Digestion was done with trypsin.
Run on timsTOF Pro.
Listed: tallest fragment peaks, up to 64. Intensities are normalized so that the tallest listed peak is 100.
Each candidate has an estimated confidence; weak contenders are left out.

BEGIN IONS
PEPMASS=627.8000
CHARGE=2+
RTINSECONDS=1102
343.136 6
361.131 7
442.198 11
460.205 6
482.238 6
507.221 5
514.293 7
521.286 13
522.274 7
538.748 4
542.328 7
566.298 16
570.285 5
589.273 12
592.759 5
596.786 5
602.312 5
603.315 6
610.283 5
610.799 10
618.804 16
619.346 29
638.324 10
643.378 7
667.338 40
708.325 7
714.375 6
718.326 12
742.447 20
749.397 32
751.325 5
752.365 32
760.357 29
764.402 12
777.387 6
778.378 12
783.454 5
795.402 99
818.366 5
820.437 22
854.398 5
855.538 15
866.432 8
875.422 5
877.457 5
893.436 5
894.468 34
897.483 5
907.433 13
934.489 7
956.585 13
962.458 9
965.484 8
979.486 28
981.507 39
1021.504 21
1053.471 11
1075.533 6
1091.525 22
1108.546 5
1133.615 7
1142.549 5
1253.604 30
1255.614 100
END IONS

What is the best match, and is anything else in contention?
SGESVQTYLDR, very strong

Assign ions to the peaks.
y6 at 795.40, y5 at 667.34, y8 at 981.51, y7 at 894.47, y4 at 566.30, precursor-H2O++ at 618.80, y6-NH3 at 778.38, b5-H2O at 442.20, b4 at 361.13, b5 at 460.21, y6-H2O at 777.39, y7-NH3 at 877.46

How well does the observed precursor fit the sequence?
The error is -2.7 ppm, given a calculated m/z of 627.8017.

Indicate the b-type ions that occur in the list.
b4 and b5.

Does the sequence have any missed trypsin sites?
None.

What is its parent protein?
Lipase (AM587_10003767, W2GWB4), residues 239 to 249 (other genes whose proteins hold it: 1).